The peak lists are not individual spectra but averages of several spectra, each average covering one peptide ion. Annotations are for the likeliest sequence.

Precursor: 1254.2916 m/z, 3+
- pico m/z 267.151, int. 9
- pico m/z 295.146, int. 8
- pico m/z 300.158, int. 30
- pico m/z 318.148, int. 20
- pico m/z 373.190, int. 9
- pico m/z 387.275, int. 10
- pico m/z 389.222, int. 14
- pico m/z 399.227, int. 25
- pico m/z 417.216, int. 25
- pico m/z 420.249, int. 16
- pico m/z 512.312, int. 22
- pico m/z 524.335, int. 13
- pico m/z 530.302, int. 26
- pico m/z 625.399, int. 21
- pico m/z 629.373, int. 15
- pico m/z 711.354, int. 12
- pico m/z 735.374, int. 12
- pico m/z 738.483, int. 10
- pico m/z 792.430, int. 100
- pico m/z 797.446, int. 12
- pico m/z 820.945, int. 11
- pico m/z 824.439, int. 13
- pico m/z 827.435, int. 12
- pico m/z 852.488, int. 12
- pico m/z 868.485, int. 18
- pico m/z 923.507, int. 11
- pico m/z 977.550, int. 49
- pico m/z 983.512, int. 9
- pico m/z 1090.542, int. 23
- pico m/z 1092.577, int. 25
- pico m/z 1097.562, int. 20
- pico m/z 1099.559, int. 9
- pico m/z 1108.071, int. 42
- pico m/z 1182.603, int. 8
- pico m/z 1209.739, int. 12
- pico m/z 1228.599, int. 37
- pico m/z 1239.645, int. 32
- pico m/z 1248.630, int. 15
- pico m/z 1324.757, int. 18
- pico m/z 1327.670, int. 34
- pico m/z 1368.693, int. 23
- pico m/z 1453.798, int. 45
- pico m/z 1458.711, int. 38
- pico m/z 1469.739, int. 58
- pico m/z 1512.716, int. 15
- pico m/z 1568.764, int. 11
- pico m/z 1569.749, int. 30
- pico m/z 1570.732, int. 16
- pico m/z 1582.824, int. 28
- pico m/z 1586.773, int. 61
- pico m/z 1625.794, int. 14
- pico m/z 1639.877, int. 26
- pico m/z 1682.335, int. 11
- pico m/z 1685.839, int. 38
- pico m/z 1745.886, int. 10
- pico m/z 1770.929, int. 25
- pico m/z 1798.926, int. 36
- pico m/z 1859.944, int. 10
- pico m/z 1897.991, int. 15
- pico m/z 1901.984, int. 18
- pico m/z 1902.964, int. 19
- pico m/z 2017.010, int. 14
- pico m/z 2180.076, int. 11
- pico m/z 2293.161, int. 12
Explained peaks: 420.249 y4, 792.430 y7 +PFQ, 977.550 y9 +GK, 1092.577 y10 +D, 1239.645 y11 +F, 1368.693 y12 +E, 1469.739 y13 +T, 735.374 y13^2, 1582.824 y14 +L, 1745.886 y15 +Y, 1859.944 y16 +N, 1568.764 y26^2, 300.158 b3 +GIE, 399.227 b4 +V, 512.312 b5 +L, 625.399 b6 +L, 738.483 b7 +L, 1209.739 b11, 1324.757 b12 +D, 1453.798 b13 +E, 1639.877 b14 +W, 1770.929 b15 +M, 530.302 y5-H2O, 1248.630 precursor-NH3^3, 373.190 internal PFQ
Top hit: GIEVLLLSDRIDEWMMNYLTEFDGKPFQSVSK
Match probability: 99%
PTMs: none
Chemical formula: C170H262N40O52S2
Theoretical neutral mass: 3759.8528 Da
Share of listed intensity explained: 47%
Bonds covered: 20 of 31
Taxon: Escherichia coli

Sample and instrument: The sample was sourced from Escherichia coli. Fragmentation was done with HCD.